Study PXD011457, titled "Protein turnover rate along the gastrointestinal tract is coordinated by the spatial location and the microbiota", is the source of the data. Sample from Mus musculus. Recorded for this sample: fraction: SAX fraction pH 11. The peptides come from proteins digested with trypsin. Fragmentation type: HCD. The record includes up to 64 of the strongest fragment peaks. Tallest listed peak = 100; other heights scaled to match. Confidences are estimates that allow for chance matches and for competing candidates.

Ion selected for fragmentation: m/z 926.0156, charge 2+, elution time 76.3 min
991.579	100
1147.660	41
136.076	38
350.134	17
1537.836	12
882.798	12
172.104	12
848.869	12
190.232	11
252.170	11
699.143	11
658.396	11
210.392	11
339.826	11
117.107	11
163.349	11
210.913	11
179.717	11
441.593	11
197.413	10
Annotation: {"991.579": "y(9)", "1147.660": "y(11)", "350.134": "b(3)", "136.076": "immonium Y"}
Candidate peptides: {"EGYLQIGVPAQAAHRLK": "60%"}
Precursor neutral mass: 1850.017 Da